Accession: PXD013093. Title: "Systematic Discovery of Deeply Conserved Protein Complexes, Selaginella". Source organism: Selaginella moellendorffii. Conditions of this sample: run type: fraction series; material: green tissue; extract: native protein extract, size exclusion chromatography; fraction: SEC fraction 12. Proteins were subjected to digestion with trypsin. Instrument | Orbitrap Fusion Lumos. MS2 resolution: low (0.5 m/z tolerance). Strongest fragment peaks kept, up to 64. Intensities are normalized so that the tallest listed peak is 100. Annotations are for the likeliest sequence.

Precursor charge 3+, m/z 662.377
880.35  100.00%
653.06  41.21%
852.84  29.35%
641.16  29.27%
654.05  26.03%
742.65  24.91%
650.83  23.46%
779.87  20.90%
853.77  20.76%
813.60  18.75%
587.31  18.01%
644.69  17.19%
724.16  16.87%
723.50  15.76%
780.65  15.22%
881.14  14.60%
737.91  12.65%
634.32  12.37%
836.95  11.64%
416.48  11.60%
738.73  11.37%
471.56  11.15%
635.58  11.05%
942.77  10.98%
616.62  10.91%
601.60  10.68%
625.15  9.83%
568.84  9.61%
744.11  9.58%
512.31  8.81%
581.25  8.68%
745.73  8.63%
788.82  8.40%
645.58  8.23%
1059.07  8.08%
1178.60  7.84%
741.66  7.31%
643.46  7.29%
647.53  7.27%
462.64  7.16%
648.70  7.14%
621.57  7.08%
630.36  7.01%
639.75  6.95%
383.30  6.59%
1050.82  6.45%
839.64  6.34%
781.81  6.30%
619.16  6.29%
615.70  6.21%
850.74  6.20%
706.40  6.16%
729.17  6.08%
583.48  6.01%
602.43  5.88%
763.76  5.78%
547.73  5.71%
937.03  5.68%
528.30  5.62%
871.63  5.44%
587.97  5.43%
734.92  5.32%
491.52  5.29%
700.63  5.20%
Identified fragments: 880.35 is y16^2+, 779.87 is y14^2+, 587.31 is y16^3+, 723.50 is y13^2+, 836.95 is y15^2+, 616.62 is b11^2+
Proposed peptide: LLSLLGM[+15.9949]PFKDDAVKPPK (prob. 95%)
PTMs: oxidation on M7
Formula: C92H153N21O25S
Cleavages seen: 5 of 17
Protein: Large ribosomal subunit protein uL5c (SELMODRAFT_442578, D8RU54)
Organism: Selaginella moellendorffii
Measured neutral mass: 1984.109 Da
Residues whose order the peaks leave open: G6-D11, D12-K18